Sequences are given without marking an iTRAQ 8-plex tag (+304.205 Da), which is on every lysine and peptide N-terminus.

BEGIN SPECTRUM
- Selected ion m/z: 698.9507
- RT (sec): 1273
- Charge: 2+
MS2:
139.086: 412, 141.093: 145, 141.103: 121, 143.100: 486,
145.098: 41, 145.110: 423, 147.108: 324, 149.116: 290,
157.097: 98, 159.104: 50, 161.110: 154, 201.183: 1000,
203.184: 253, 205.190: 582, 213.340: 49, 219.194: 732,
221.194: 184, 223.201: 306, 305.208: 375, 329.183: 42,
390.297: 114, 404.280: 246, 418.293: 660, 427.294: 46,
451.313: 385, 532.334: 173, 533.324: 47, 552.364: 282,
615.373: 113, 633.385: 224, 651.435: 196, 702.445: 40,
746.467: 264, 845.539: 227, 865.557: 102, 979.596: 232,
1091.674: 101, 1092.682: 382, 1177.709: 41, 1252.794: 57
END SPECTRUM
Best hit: INTIVTK, probability 0.99
Elemental formula: C49[13C]14H113N15[15N]2O17 | Calculated mass: 1395.8911 Da | Matched intensity: 34% | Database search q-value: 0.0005 | From protein: H15 domain-containing protein (A0A3Q1GQK3) | Protein's organism: Acanthochromis polyacanthus | Precursor neutral mass: 1395.887 Da | Residues whose order the peaks leave open: none
What each peak is: tag ion at 305.208, int. NTI at 329.183, a1 at 390.297, b1 at 418.293, y1 at 451.313, b2 at 532.334, y2 at 552.364, b3-H2O at 615.373, b3 at 633.385, y3 at 651.435, b4 at 746.467, b5 at 845.539, y5 at 865.557, y6 at 979.596

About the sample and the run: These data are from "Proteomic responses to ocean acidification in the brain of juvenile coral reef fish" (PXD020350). organism=Acanthochromis polyacanthus. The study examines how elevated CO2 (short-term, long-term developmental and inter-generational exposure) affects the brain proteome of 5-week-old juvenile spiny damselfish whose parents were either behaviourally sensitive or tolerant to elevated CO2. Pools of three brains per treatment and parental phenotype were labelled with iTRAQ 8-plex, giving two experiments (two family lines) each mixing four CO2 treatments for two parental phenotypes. Experimental condition: material: whole brain; time: juvenile, 5 weeks old; extract: protein, tryptic peptides, SCX fractionated; mixed channels: control and elevated CO2 (short-term, long-term, inter-generational) for sensitive and tolerant parental phenotypes. Protein digestion was performed with trypsin. The experiment used Q Exactive HF as its mass spectrometer.